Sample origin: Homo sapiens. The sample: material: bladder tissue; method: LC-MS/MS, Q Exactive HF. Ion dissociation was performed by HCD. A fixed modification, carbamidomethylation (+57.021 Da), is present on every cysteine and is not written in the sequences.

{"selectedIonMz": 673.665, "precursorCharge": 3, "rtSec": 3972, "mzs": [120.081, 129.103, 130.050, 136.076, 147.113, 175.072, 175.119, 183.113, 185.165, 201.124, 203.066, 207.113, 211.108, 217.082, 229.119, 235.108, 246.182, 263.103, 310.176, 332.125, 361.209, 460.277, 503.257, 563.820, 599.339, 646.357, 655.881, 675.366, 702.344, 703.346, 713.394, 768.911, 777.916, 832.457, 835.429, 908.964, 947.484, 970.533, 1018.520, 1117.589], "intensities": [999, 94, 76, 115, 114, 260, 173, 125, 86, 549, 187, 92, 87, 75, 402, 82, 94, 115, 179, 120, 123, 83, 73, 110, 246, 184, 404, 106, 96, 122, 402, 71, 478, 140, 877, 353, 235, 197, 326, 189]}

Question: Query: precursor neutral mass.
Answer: 2017.973 Da, the result of (m/z minus 1.00728) times 3.

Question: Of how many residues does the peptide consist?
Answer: It has 18 residues.

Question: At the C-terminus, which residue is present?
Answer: Arginine (R).

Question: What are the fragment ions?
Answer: 175.12 = y1, 503.26 = y4, 970.53 = y9, 563.82 = y10^2+, 599.34 = y11^2+, 655.88 = y12^2+, 713.39 = y13^2+, 777.92 = y14^2+, 835.43 = y15^2+, 908.96 = y16^2+, 203.07 = b2, 768.91 = y14-H2O^2+, 332.13 = b3-H2O, 175.07 = a2, 201.12 = internal DL-CO, 207.11 = internal SF-CO, 229.12 = internal DL, 235.11 = internal SF, 263.10 = internal FD, 120.08 = imm(F)

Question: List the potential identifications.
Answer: DSFDEDLARPSGLLAQER (0.99)